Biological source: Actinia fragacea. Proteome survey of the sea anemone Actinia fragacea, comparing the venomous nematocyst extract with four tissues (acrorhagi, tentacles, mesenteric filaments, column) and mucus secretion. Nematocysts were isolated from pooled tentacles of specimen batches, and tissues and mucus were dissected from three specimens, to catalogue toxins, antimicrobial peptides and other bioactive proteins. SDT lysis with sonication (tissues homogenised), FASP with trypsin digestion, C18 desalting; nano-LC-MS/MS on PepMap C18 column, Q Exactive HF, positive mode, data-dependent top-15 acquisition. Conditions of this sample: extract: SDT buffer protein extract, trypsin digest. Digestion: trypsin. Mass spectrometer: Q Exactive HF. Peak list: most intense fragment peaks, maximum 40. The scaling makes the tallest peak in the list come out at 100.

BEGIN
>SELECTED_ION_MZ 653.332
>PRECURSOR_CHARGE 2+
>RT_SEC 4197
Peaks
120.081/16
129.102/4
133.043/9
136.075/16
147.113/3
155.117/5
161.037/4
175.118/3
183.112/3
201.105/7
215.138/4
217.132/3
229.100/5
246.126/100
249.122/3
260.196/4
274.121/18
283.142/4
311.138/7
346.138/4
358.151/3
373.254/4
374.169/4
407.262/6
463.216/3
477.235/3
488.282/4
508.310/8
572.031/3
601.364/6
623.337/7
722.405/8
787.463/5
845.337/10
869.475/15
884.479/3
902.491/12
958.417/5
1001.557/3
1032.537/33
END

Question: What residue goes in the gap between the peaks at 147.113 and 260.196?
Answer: The gap comes to 113.083. The residue that fits is leucine or isoleucine (L/I), residue mass 113.084.

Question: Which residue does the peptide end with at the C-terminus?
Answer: Residue: lysine (K).

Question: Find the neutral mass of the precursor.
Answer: 1304.649 Da, found by subtracting 1.00728 from the m/z and multiplying the difference by 2.

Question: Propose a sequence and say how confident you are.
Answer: C(+57.02)IYFVDTFLK
Posterior probability: 99%
Other possibilities: none close

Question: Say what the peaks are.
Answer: 147.11 y1, 260.20 y2, 407.26 y3, 508.31 y4, 623.34 y5, 722.41 y6, 869.48 y7, 1032.54 y8, 274.12 b2, 129.10 y1-H2O, 133.04 a1, 246.13 a2, 249.12 int. TF, 283.14 int. YF-CO, 311.14 int. YF, 463.22 int. FVDT, 477.24 int. DTFL, 120.08 imm. F, 136.08 imm. Y
Probable co-eluting peptide: GHYTEGAELVDSVLDVVR [z=3] - 175.12 y1, 358.15 b3, 373.25 y3, 488.28 y4, 601.36 y5, 787.46 y7, 845.34 b8, 902.49 y8, 958.42 b9, 1001.56 y9